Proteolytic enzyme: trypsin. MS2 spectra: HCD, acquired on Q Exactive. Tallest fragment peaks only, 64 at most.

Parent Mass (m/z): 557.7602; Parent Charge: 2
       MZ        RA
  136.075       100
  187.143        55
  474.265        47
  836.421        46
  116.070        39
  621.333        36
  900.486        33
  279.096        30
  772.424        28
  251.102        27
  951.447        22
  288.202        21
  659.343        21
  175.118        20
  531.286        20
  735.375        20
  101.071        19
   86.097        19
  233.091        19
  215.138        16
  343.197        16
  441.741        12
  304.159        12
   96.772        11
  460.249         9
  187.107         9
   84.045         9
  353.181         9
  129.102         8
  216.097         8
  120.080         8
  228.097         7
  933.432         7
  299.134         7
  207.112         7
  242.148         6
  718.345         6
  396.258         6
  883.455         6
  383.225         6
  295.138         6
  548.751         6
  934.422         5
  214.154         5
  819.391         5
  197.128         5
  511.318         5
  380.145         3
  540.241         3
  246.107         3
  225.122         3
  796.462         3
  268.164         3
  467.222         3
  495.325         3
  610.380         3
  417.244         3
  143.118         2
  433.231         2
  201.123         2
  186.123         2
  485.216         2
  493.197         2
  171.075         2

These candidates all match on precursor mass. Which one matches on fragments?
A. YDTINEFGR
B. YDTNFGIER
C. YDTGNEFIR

Best fit: B
For the b and y ions, the match counts are 6 for A, 10 for B and 7 for C.

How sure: 99%
Identified fragments:
ion	m/z
imm(Y)	136.075
y4	474.265
y7	836.421
y5	621.333
b2	279.096
a2	251.102
y8	951.447
y1	175.118
y6	735.375
imm(L/I)	86.097
y2	304.159
imm(E-18)	84.045
int(TN)	216.097
imm(F)	120.080
y8-18	933.432
y6-17	718.345
precursor-18^2	548.751
y8-17	934.422
y7-17	819.391
b3	380.145
y8-18^2	467.222
y3	417.244